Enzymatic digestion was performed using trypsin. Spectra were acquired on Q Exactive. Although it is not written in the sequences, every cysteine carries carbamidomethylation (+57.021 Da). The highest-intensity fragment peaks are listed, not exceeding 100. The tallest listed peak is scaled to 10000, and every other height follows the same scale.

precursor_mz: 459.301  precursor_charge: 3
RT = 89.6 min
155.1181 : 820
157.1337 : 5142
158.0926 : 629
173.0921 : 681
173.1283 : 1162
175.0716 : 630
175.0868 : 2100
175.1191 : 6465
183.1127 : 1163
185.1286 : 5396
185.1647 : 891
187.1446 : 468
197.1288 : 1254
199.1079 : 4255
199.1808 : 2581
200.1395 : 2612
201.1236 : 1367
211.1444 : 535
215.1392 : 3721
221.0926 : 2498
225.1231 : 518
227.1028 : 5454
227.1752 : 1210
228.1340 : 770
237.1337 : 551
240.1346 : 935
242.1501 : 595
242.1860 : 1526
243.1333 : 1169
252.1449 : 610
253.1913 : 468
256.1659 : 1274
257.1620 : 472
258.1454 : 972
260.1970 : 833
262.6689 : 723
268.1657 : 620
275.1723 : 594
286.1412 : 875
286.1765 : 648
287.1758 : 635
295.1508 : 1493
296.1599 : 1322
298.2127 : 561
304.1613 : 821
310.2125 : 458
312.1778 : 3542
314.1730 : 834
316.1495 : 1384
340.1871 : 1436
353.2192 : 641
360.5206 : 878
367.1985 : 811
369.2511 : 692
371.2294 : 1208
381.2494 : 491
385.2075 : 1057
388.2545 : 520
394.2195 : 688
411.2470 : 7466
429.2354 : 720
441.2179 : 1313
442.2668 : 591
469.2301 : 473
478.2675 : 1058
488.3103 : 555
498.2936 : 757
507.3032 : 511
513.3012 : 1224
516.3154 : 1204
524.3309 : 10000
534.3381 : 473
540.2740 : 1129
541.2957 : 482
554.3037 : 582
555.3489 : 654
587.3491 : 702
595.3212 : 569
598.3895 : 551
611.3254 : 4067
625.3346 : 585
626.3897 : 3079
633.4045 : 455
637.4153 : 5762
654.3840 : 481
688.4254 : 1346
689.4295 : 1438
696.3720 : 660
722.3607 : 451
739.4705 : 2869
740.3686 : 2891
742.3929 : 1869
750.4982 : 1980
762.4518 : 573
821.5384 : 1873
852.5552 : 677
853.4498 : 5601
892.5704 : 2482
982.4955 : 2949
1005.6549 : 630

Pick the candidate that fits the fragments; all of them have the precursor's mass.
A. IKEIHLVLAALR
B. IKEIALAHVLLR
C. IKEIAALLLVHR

Option C: IKEIAALLLVHR.

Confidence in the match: 0.99
Peak labels: 524.3309 is y4, 411.2470 is y3, 175.1191 is y1, 637.4153 is y5, 312.1778 is y2, 626.3897 is b6, 739.4705 is b7, 892.5704 is y8, 750.4982 is y6, 821.5384 is y7, 242.1860 is b2, 295.1508 is y2-NH3, 296.1599 is internal EIA-H2O, 256.1659 is internal IAA, 371.2294 is b3, 385.2075 is internal EIAA, 314.1730 is internal EIA, 262.6689 is y4++, 369.2511 is internal IAAL, 394.2195 is y3-NH3, 852.5552 is b8, 555.3489 is b5, 353.2192 is b3-H2O, 1005.6549 is y9, 158.0926 is y1-NH3, 442.2668 is internal KEIA, 298.2127 is internal ALL, 598.3895 is a6, 507.3032 is y4-NH3